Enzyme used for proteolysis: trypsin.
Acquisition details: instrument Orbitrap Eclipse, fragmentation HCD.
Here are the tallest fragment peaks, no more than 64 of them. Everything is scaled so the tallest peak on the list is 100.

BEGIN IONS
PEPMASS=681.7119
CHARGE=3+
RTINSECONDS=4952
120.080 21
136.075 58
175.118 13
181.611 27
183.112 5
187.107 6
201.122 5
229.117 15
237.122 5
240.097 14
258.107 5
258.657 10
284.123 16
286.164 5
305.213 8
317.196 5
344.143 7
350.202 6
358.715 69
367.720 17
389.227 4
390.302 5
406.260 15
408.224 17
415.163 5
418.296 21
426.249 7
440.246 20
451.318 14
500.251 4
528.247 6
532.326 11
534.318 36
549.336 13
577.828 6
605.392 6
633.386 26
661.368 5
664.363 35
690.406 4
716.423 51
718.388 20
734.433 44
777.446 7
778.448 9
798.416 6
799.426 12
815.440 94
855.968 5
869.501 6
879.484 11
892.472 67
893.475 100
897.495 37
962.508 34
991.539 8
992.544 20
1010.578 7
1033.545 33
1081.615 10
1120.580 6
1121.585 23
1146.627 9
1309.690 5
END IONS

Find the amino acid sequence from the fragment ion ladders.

Precursor m/z 681.7119 at 3+ works out to 2042.114 Da neutral mass.

y series | from C-terminus | start H2O + H+ (19.018):
y1 175.118: +156.100 = R
y 532.326: +357.208 = a stretch of undetermined residues
y 661.368: +129.042 = E
y 718.388: +57.020 = G
y 815.440: +97.052 = P
y 962.508: +147.068 = F
y 1033.545: +71.037 = A
y 1146.627: +113.082 = L/I
y 1309.690: +163.063 = Y
Delta (MH+ - last y): 733.43 = a stretch of undetermined residues

Beginning at a proton (1.007), read the b ions from the N-terminus:
b1 406.260: +405.253 = T with the terminal +304.21
b2 534.318: +128.058 = Q
b3 633.386: +99.068 = V
b4 734.433: +101.047 = T
b5 897.495: +163.062 = Y
b6 1010.578: +113.083 = L/I
b7 1081.615: +71.037 = A

Reading, N- to C-terminus: [+304.2071]-TQVTYLAFPGE<357.208>R (unresolved stretches are given as masses). Each L may be isoleucine.

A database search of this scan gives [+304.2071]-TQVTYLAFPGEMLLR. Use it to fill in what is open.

357.208: MLL, 357.209 by calculation
Calculated mass 2042.120 Da; observed 2042.114 Da.

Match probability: 99%
Peak identities: {"120.080": "immonium F", "136.075": "immonium Y", "175.118": "y1", "183.112": "int VT-H2O", "201.122": "int VT", "284.123": "int PGE", "305.213": "cleaved tag", "406.260": "b1", "408.224": "y7++", "415.163": "int PGEM", "528.247": "int PGEML", "532.326": "y4", "534.318": "b2", "605.392": "a3", "633.386": "b3", "661.368": "y5", "716.423": "b4-H2O", "718.388": "y6", "734.433": "b4", "798.416": "y7-NH3", "815.440": "y7", "869.501": "a5", "879.484": "b5-H2O", "897.495": "b5", "962.508": "y8", "1010.578": "b6", "1033.545": "y9", "1081.615": "b7", "1146.627": "y10", "1309.690": "y11"}